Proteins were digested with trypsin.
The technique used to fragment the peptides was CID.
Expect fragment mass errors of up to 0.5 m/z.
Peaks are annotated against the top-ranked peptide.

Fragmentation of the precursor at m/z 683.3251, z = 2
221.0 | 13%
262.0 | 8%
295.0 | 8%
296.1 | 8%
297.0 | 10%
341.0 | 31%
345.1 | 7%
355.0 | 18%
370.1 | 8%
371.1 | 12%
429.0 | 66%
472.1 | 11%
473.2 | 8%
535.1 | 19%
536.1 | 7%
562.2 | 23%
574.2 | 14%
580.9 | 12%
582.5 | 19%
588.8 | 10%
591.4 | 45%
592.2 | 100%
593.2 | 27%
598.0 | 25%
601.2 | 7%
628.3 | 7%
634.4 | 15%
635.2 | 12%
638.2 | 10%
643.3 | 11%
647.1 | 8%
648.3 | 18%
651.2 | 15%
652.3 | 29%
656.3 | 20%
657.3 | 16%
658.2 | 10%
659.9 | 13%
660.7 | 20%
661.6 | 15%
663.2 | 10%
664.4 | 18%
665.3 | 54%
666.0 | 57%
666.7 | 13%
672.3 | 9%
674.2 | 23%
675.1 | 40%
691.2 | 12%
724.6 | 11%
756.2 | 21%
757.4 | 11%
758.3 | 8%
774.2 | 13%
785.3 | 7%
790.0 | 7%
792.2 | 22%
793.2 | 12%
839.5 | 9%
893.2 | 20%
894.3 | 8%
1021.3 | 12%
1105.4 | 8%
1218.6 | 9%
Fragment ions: y2+ 262.0; y5+ 535.1; y6+ 592.2; y7+ 691.2; y8+ 792.2; y9+ 893.2; y10+ 1021.3; y11++ 591.4; b3+ 345.1; b5+ 574.2; b6+ 675.1; b7+ 774.2; b7-H2O+ 756.2; a6+ 647.1; y5+ isotope 536.1; y6+ isotope 593.2; b7-H2O+ isotope 757.4; y8+ isotope 793.2; y9+ isotope 894.3
Shortlist:
1. LAC(cam)QTTVGSADSR (0.99)
Modified residues: carbamidomethylation on C3; Elemental formula: C53H92N18O22S; Intensity explained: 35%; Bonds covered: 8 of 12; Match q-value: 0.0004; Precursor neutral mass: 1364.636 Da